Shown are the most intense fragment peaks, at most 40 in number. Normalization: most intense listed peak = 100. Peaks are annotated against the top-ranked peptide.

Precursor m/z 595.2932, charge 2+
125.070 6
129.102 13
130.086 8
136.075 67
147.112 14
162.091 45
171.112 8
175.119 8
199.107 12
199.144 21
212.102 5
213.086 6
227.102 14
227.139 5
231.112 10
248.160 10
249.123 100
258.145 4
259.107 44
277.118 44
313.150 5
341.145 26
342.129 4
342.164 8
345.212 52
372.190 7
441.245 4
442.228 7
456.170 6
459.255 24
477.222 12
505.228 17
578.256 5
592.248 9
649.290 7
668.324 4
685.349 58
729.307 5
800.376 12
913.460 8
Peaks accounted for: 147.11: y1 +K; 248.16: y2 +T; 345.21: y3 +P; 459.26: y4 +N; 685.35: y6 +PE; 800.38: y7 +D; 913.46: y8 +L; 277.12: b2 +[Delta:H(2)C(2)]-YS; 505.23: b4 +LD; 129.10: y1-H2O; 130.09: y1-NH3; 441.25: y4-H2O; 442.23: y4-NH3; 668.32: y6-NH3; 259.11: b2-H2O; 372.19: b3-H2O; 162.09: a1; 249.12: a2; 171.11: internal PT-CO; 199.11: internal PT; 212.10: internal NP; 213.09: internal DP; 227.10: internal PE; 313.15: internal NPT; 341.15: internal PEN; 342.13: internal DPE; 456.17: internal DPEN; 136.08: imm Y
Candidate peptides:
  [Delta:H(2)C(2)]-YSLDPENPTK - 85%
Explained intensity: 86%
Species: Homo sapiens
Observed mass: 1188.572 Da

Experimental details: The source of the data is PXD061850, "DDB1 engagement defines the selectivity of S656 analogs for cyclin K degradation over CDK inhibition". The sample material stems from Homo sapiens. Experimental condition: strain: OCI-AML5; material: cells. Peptides were produced with trypsin as the protease. MS/MS on Q Exactive HF, fragmentation by HCD.